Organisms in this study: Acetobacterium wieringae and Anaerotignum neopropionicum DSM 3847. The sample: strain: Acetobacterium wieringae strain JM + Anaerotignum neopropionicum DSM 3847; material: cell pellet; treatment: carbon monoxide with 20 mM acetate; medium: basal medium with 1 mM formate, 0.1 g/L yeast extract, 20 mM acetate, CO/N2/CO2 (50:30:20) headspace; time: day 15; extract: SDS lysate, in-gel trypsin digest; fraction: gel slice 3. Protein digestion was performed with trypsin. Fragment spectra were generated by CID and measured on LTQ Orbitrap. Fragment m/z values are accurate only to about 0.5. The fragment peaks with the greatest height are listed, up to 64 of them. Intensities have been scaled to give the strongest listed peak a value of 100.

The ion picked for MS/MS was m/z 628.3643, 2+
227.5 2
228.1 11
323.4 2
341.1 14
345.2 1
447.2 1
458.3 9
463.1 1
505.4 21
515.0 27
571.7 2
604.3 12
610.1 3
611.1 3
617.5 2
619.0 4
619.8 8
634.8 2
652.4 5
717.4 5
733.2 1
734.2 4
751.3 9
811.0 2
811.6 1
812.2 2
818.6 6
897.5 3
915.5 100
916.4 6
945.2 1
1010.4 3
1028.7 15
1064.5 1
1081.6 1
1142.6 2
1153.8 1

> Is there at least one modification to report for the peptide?
Yes. What should be reported: carbamidomethylation on C8.

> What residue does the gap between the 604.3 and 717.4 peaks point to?
For a gap of 113.1, the match is leucine or isoleucine (L/I), with residue mass 113.1.

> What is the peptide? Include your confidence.
INLPTLVC[Carbamidomethyl]VAR (high, 99%)

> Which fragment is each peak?
345.2: y3 | 505.4: y4 | 604.3: y5 | 717.4: y6 | 818.6: y7 | 915.5: y8 | 458.3: y8++ | 1028.7: y9 | 515.0: y9++ | 228.1: b2 | 341.1: b3 | 652.4: b6 | 751.3: b7 | 1081.6: b10 | 897.5: y8-H2O | 734.2: b7-NH3 | 916.4: y8 iso1

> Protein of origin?
AB hydrolase superfamily protein YdjP (ydjP, A0A1F2PCB4, Acetobacterium wieringae), residues 209 to 219.